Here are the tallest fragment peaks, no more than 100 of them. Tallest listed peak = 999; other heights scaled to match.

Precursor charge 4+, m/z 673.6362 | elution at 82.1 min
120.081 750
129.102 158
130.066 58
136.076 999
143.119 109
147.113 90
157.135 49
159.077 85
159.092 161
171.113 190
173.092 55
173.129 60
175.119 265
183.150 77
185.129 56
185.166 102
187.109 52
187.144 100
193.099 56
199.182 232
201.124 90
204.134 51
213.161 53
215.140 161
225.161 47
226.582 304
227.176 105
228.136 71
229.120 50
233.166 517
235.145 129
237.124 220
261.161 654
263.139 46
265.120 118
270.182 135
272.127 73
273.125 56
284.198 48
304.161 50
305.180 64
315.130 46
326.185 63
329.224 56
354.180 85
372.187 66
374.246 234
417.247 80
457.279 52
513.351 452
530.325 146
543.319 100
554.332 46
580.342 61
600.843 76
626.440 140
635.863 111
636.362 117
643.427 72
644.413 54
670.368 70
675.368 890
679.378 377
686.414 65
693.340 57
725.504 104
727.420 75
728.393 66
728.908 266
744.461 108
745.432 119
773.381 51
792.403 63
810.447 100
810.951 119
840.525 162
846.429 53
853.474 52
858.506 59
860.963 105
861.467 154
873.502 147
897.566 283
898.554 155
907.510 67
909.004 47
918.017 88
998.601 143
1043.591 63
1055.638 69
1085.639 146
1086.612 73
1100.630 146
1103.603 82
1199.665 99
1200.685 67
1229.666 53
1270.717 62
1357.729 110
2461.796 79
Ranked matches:
1) FLILGGGSLLTYVSANSTGDVLPIKR, firm, 99%
Elemental formula: C123H203N31O36; Calculated monoisotopic mass: 2690.5007 Da; Matched intensity: 65%
Fragment ions: 120.081 -> immonium F; 136.076 -> immonium Y; 143.119 -> internal-LG-CO; 159.077 -> internal-SA; 171.113 -> internal-LG; 173.129 -> internal-SL-CO; 175.119 -> y_1+; 185.166 -> internal-VL-CO; 187.109 -> internal-VS; 187.144 -> internal-LT-CO; 199.182 -> internal-LI-CO; 201.124 -> internal-SL; 213.161 -> internal-VL; 215.140 -> internal-LT; 227.176 -> internal-LI; 228.136 -> internal-LGG; 233.166 -> a_2+; 235.145 -> internal-YV-CO; 237.124 -> internal-TY-CO; 261.161 -> b_2+; 263.139 -> internal-YV; 265.120 -> internal-TY; 284.198 -> internal-ILG; 372.187 -> internal-VSAN; 374.246 -> b_3+; 513.351 -> y_4+; 543.319 -> y_10++; 626.440 -> y_5+; 635.863 -> y_12++; 636.362 -> y_12++ isotope; 670.368 -> y_13-H2O++; 679.378 -> y_13++; 725.504 -> y_6+; 727.420 -> b_8-H2O+; 728.908 -> y_14++; 745.432 -> b_8+; 810.447 -> y_15++; 810.951 -> y_15++ isotope; 840.525 -> y_7+; 858.506 -> b_9+; 860.963 -> y_16++; 861.467 -> y_16++ isotope; 897.566 -> y_8+; 909.004 -> y_17-NH3++; 998.601 -> y_9+; 1085.639 -> y_10+; 1199.665 -> y_11+; 1270.717 -> y_12+; 1357.729 -> y_13+

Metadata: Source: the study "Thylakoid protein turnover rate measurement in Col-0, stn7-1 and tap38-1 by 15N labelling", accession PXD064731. This sample is of Arabidopsis thaliana origin. Conditions of this sample: strain: Col-0; genotype: wild type; treatment: 15N metabolic labelling. Protein digestion was performed with trypsin. The instrument was Orbitrap Exploris 240, and the fragmentation method was HCD.